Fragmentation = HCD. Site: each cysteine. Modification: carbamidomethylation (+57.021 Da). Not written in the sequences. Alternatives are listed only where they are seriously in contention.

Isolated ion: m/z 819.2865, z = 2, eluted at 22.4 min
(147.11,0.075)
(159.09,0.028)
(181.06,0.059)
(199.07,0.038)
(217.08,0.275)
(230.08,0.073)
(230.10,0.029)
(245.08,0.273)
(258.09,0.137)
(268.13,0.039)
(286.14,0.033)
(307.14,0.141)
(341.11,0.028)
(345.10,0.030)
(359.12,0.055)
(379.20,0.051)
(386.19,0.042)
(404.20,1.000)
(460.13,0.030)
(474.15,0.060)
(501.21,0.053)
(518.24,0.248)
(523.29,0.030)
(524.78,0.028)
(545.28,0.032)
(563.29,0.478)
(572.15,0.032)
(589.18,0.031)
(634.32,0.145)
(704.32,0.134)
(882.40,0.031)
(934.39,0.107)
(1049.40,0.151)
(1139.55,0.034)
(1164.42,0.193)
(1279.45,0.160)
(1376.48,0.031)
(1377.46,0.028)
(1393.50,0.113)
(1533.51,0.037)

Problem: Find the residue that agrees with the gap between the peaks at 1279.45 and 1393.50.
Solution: That is a gap of 114.05, so it matches asparagine (N) (residue mass 114.04).

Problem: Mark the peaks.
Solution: y1+ +K 147.11, y2+ +C 307.14, y3+ +P 404.20, y4+ +N 518.24, y5+ +W 704.32, y8+ +DDD 1049.40, y9+ +D 1164.42, y10+ +D 1279.45, y11+ +N 1393.50, b2+ +DE 245.08, b3+ +N 359.12, b4+ +D 474.15, b5+ +D 589.18, y3-H2O+ 386.19, y4-NH3+ 501.21, b3-H2O+ 341.11, b5-NH3+ 572.15, a2+ 217.08, internal-ND 230.08, internal-PC-CO 230.10, internal-PC 258.09, internal-NDD 345.10, internal-NDDD 460.13, Imm-W 159.09

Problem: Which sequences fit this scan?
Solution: DENDDDDDWNPCK - 99%